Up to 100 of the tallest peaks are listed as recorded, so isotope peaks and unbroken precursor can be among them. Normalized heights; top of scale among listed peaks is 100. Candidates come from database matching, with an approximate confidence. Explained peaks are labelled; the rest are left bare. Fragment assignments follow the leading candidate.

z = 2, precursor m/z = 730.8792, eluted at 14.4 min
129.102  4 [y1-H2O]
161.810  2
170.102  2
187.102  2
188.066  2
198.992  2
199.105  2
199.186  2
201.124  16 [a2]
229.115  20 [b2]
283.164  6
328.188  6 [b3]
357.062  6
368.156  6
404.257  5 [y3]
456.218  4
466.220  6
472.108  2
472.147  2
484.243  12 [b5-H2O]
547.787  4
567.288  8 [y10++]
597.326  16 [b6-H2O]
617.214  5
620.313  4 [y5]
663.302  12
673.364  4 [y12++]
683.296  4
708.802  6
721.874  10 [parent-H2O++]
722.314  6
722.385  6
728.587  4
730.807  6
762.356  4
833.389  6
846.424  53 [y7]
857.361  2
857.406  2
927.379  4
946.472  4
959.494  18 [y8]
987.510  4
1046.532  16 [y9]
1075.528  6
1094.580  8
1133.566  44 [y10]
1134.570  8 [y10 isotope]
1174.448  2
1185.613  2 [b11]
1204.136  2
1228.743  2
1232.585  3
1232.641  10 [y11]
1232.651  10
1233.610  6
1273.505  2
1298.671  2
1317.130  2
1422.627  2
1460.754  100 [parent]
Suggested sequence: DLVSSLPESEKEK - 99%
Formula: C62H105N15O25
Monoisotopic mass: 1459.7406 Da
Precursor error: +2.2 ppm
Cleavages seen: 9 of 12
Precursor neutral mass: 1459.744 Da
Residues whose order the peaks leave open: P7-E8, S9-E10, E12-K13

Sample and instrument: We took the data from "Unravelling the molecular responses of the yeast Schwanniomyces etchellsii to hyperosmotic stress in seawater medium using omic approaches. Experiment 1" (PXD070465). Experimental condition: organism: Schwanniomyces etchellsii; strain: CECT 11406; material: yeast cells. Enzyme: trypsin. MS/MS acquired on TripleTOF 6600+.